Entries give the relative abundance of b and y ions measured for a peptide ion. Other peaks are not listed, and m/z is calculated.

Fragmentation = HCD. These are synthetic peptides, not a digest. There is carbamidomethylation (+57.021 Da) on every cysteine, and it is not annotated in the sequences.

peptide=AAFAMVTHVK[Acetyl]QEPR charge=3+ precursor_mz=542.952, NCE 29
1135.62 0.03 [y9]
1036.55 0.13 [y8]
935.51 0.11 [y7]
798.45 0.13 [y6]
778.41 0.08 [y13^2]
742.89 0.66 [y12^2]
699.38 0.17 [y5]
669.35 1.00 [y11^2]
633.83 0.93 [y10^2]
568.31 0.26 [y9^2]
529.27 0.06 [y4]
518.78 0.31 [y8^2]
468.26 0.17 [y7^2]
401.21 0.02 [y3]
361.19 0.04 [b4]
290.15 0.14 [b3]
272.17 0.24 [y2]
175.12 0.02 [y1]
143.08 0.16 [b2]

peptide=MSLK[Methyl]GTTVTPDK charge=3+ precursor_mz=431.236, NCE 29
960.54 0.02 [y9]
832.46 0.06 [b8]
818.43 0.07 [y8]
733.39 0.17 [b7]
660.36 0.06 [y6]
632.34 0.11 [b6]
580.83 1.00 [y11^2]
559.31 0.10 [y5]
537.31 0.16 [y10^2]
531.30 0.02 [b5]
480.77 0.09 [y9^2]
460.24 0.36 [y4]
359.19 0.71 [y3]
262.14 0.16 [y2]
230.62 0.03 [y4^2]
219.08 0.03 [b2]
180.10 0.02 [y3^2]
147.11 0.19 [y1]

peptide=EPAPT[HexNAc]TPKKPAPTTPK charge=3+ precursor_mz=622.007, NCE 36
1165.69 0.06 [y11]
1064.65 0.42 [y10]
967.59 0.03 [y9]
839.50 0.17 [y8]
819.46 0.01 [y14^2]
783.94 0.03 [y13^2]
735.41 0.03 [y12^2]
711.40 1.00 [y7]
614.35 0.08 [y6]
583.35 0.17 [y11^2]
543.31 0.59 [y5]
532.83 0.17 [y10^2]
446.26 0.03 [y4]
420.25 0.03 [y8^2]
356.21 0.06 [y7^2]
345.21 0.14 [y3]
298.14 0.02 [b3]
272.16 0.05 [y5^2]
244.17 0.84 [y2]
227.10 0.06 [b2]
147.11 0.09 [y1]

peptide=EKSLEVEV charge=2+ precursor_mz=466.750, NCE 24
815.41 0.89 [b7]
686.37 0.52 [b6]
675.36 0.02 [y6]
587.30 0.22 [b5]
475.24 0.04 [y4]
458.26 0.12 [b4]
408.21 0.08 [b7^2]
346.20 0.11 [y3]
343.69 0.04 [b6^2]
258.14 0.06 [b2]
247.13 0.27 [y2]
118.09 1.00 [y1]

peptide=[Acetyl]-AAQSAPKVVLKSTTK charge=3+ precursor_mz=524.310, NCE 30
1100.70 0.05 [y10]
1003.65 0.02 [y9]
894.50 0.02 [b9]
875.56 0.08 [y8]
795.44 0.04 [b8]
776.49 0.08 [y7]
729.44 0.44 [y14^2]
712.91 0.02 [b14^2]
693.92 0.28 [y13^2]
677.42 0.11 [y6]
629.89 1.00 [y12^2]
611.86 0.02 [b12^2]
586.37 0.22 [y11^2]
564.34 0.08 [y5]
550.86 0.47 [y10^2]
438.28 0.02 [y8^2]
436.24 0.11 [y4]
400.18 0.03 [b4]
388.75 0.02 [y7^2]
349.21 0.03 [y3]
339.21 0.02 [y6^2]
313.15 0.06 [b3]
282.67 0.01 [y5^2]
248.16 0.04 [y2]
185.09 0.18 [b2]
147.11 0.07 [y1]

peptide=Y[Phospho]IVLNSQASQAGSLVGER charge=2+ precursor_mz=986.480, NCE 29
1516.77 0.46 [y15]
1403.69 1.00 [y14]
1289.64 0.71 [y13]
1202.61 0.43 [y12]
1074.55 0.85 [y11]
1003.52 0.72 [y10]
969.44 0.08 [b8]
916.48 0.33 [y9]
788.43 0.39 [y8]
758.89 0.09 [y15^2]
717.39 0.34 [y7]
660.37 0.11 [y6]
569.27 0.09 [b4]
460.25 0.23 [y4]
456.19 0.99 [b3]
361.18 0.71 [y3]
357.12 0.82 [b2]
175.12 0.14 [y1]

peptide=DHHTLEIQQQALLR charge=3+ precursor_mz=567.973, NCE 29
974.47 0.19 [b8]
969.58 0.05 [y8]
856.50 0.25 [y7]
846.41 0.40 [b7]
733.33 0.91 [b6]
728.44 1.00 [y6]
651.32 0.06 [b11^2]
615.80 0.09 [b10^2]
604.28 0.13 [b5]
600.38 0.69 [y5]
551.77 0.11 [b9^2]
491.20 0.10 [b4]
487.74 0.30 [b8^2]
485.30 0.05 [y8^2]
472.32 0.69 [y4]
428.75 0.06 [y7^2]
423.71 0.26 [b7^2]
401.29 0.22 [y3]
390.15 0.04 [b3]
367.17 0.36 [b6^2]
364.72 0.06 [y6^2]
302.65 0.05 [b5^2]
288.20 0.19 [y2]
175.12 0.19 [y1]

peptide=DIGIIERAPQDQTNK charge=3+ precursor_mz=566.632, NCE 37
1299.67 0.04 [y11]
1186.58 0.07 [y10]
1057.54 0.05 [y9]
901.44 0.10 [y8]
830.40 0.22 [y7]
735.39 1.00 [y13^2]
733.35 0.02 [y6]
706.88 0.09 [y12^2]
650.34 0.71 [y11^2]
605.29 0.15 [y5]
593.79 0.23 [y10^2]
529.27 0.13 [y9^2]
490.26 0.24 [y4]
415.70 0.02 [y7^2]
399.22 0.17 [b4]
362.20 0.35 [y3]
286.14 0.88 [b3]
261.16 0.53 [y2]
229.12 0.84 [b2]
147.11 0.35 [y1]

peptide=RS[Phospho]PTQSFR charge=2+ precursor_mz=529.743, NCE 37
884.37 0.03 [b7]
735.38 1.00 [y6]
650.27 0.03 [b5]
638.33 0.06 [y5]
537.28 0.08 [y4]
409.22 0.10 [y3]
368.19 0.04 [y6^2]
324.11 0.44 [b2]
322.19 0.05 [y2]
175.12 0.39 [y1]

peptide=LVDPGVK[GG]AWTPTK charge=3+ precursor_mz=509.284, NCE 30
1101.61 0.04 [y9]
1044.58 0.03 [y8]
945.52 0.19 [y7]
706.88 0.02 [y12^2]
703.38 0.26 [y6]
657.35 0.25 [y11^2]
599.83 1.00 [y10^2]
591.32 0.08 [b10^2]
581.33 0.09 [b6]
551.31 0.06 [y9^2]
522.80 0.03 [y8^2]
482.26 0.04 [b5]
473.26 0.06 [y7^2]
446.26 0.25 [y4]
345.21 0.58 [y3]
328.19 0.17 [b3]
248.16 0.07 [y2]
213.16 0.26 [b2]
147.11 0.21 [y1]

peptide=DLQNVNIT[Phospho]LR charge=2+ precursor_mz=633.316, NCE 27
1037.51 0.16 [y8]
909.46 0.96 [y7]
797.42 0.16 [b7]
795.41 0.43 [y6]
696.34 1.00 [y5]
684.33 0.05 [b6]
582.30 0.14 [y4]
570.29 0.36 [b5]
519.26 0.28 [y8^2]
471.22 0.37 [b4]
469.22 0.32 [y3]
357.18 0.32 [b3]
288.20 0.34 [y2]
229.12 0.45 [b2]
175.12 0.21 [y1]